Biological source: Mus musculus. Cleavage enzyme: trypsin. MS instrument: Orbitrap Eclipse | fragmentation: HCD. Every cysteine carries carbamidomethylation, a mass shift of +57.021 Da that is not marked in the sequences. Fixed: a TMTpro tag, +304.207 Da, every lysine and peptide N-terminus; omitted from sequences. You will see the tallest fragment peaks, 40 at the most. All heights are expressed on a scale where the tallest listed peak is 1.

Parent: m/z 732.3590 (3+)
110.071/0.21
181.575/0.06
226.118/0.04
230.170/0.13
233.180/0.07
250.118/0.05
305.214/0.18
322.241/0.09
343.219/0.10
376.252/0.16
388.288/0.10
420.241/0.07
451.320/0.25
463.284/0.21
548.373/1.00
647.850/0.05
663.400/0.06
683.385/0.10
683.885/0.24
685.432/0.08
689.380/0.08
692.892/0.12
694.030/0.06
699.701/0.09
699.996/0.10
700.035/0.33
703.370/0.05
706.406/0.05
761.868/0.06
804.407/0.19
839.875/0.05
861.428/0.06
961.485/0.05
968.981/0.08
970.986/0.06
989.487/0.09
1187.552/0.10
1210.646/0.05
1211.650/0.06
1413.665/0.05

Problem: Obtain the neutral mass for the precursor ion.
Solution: 2194.055 Da, found by subtracting 1.00728 from the m/z and multiplying the difference by 3.

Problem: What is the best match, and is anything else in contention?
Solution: ASPEDGQES[Phospho]PQHPK, probability 0.99

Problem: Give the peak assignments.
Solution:
H immonium: 110.071
internal-PQ: 226.118
cleaved tag: 305.214
y3(2+): 343.219
b1: 376.252
y1: 451.320
b2: 463.284
y2: 548.373
y3: 685.432
b4: 689.380
precursor-H3PO4(3+): 699.701
b5: 804.407
b6: 861.428
a7: 961.485
b7: 989.487
b9-H3PO4: 1187.552